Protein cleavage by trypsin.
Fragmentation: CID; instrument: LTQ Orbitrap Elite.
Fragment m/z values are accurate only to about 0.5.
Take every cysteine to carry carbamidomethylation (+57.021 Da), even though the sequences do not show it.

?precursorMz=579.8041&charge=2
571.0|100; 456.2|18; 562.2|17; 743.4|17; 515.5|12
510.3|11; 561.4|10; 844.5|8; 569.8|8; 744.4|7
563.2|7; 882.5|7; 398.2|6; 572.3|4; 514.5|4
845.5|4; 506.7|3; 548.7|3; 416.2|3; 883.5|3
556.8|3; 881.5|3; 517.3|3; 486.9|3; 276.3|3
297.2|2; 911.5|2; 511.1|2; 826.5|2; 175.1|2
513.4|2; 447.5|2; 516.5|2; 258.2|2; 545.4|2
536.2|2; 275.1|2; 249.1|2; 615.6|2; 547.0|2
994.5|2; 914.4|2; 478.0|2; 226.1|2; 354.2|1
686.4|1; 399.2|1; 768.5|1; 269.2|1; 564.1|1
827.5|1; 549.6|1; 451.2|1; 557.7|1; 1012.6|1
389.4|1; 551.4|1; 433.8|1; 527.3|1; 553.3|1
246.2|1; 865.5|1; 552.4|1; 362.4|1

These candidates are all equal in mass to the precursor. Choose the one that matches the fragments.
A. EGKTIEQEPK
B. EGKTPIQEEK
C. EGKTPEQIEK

C

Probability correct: 0.99
Assigned peaks: y2 = 276.3, b3-18 = 297.2, b4-18 = 398.2, b4 = 416.2, y8^2 = 486.9, y9^2 = 515.5, y4 = 517.3, prec-18^2 = 571.0, y6 = 743.4, y6 13C = 744.4, y7-18 = 826.5, y7 = 844.5, y7 13C = 845.5, b8 = 883.5